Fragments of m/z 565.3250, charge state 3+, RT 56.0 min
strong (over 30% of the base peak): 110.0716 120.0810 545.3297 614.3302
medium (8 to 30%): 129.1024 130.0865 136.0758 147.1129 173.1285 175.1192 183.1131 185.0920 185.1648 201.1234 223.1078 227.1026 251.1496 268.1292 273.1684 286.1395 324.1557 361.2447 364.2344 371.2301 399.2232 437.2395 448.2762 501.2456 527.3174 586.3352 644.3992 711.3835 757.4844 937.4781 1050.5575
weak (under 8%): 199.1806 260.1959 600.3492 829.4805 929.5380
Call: SYLHLPPEIVPSTLK
P(correct): 0.98
Modifications: none | Molecular formula: C80H128N18O22 | Calculated monoisotopic mass: 1692.9451 Da | Explained intensity: 79% | Order taken from the database: S1-H4, P7-E8
Annotation: 147.11 [y1]; 260.20 [y2]; 361.24 [y3]; 448.28 [y4]; 545.33 [y5]; 273.17 [y5++]; 644.40 [y6]; 757.48 [y7]; 501.25 [b4]; 614.33 [b5]; 711.38 [b6]; 937.48 [b8]; 1050.56 [b9]; 129.10 [y1-H2O]; 130.09 [y1-NH3]; 527.32 [y5-H2O]; 223.11 [a2]; 586.34 [a5]; 185.09 [internal PS]; 227.10 [internal PE]; 251.15 [internal LH]; 268.13 [internal PST-H2O]; 286.14 [internal PST]; 324.16 [internal PPE]; 364.23 [internal LHL]; 399.22 [internal PSTL]; 437.24 [internal LPPE]; 110.07 [H immonium]; 136.08 [Y immonium]

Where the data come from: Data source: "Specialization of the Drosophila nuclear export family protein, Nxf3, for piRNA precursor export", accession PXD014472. The sample is from Drosophila melanogaster. The sample: strain: w1118; material: ovary; genotype: wild type (control); time: 3-5 days old; treatment: Nxf3 immunoprecipitation; extract: anti-Nxf3 immunoprecipitate, on-bead trypsin digest. Proteolytic enzyme: trypsin. Instrument: Q Exactive HF, HCD.